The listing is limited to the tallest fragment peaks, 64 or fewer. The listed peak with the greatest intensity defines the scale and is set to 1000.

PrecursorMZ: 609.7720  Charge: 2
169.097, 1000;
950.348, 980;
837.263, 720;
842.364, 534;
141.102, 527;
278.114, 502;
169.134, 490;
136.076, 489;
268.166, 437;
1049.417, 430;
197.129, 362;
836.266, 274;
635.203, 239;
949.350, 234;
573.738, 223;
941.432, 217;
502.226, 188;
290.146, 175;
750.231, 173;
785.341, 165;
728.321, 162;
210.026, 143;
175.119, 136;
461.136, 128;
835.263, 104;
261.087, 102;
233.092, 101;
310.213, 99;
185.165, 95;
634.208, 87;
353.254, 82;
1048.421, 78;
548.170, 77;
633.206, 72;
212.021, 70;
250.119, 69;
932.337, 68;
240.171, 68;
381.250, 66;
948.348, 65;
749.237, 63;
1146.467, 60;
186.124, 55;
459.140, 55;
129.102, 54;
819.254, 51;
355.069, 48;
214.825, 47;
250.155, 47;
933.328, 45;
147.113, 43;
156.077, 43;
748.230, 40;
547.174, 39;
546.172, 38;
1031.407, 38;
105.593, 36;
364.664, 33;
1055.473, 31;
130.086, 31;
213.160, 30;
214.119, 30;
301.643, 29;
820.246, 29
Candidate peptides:
1. YNVGGPEPDDR (prob. 99%)
Elemental formula: C51H75N15O20
Calculated mass: 1217.5313 Da
Precursor mass error: -1.5 ppm
Intensity explained: 25%
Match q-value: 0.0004
Order not shown by the fragments: P6-E7, P8-D9
Peak annotations: imm(Y) at 136.076, y1+ at 175.119, VGG internal at 214.119, a2+ at 250.119, b2-NH3+ at 261.087, b2+ at 278.114, y2+ at 290.146, y6++ at 364.664, y4+ at 502.226, y6+ at 728.321, y7+ at 785.341, y8+ at 842.364, y9+ at 941.432, y10+ at 1055.473

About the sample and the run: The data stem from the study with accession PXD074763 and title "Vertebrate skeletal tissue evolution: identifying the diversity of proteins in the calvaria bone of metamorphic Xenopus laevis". This one is from Xenopus laevis. Recorded for this sample: material: calvaria bone (frontoparietal); time: stage NF60 (metamorphic tadpole). Cleavage enzyme: trypsin. Peptides were fragmented with HCD and the spectra were recorded on Q Exactive HF-X.